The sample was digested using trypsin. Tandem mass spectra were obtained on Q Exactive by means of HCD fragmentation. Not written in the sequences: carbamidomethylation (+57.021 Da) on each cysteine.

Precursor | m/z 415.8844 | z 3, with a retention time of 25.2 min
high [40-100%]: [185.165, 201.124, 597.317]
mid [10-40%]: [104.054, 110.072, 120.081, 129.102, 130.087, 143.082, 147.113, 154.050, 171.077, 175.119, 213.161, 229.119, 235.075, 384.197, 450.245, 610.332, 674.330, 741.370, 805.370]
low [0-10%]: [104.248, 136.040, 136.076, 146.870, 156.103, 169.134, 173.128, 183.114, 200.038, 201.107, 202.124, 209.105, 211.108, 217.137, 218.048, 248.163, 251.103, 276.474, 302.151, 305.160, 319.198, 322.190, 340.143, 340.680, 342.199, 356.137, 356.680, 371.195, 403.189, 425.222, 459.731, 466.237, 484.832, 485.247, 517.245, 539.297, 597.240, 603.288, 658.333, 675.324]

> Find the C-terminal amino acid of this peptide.
That is lysine (K).

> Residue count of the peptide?
It contains 11 residues.

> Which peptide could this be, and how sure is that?
VIDLMAHM[Oxidation]ATK
Confidence in the match: almost certain

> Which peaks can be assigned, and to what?
m/z 104.054: immonium M
m/z 110.072: immonium H
m/z 129.102: y1-H2O
m/z 130.087: y1-NH3
m/z 147.113: y1
m/z 185.165: a2
m/z 213.161: b2
m/z 248.163: y2
m/z 302.151: y5 2+
m/z 319.198: y3
m/z 340.143: internal-MAH
m/z 356.137: internal-AHM[Oxidation]
m/z 403.189: y7 2+
m/z 459.731: y8 2+
m/z 466.237: y4
m/z 485.247: y9-CH4SO 2+
m/z 517.245: y9 2+
m/z 539.297: y5-CH4SO
m/z 603.288: y5
m/z 610.332: y6-CH4SO
m/z 674.330: y6
m/z 741.370: y7-CH4SO
m/z 805.370: y7

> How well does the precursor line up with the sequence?
Taking 415.8825 as the calculated m/z, the error equals +4.5 ppm.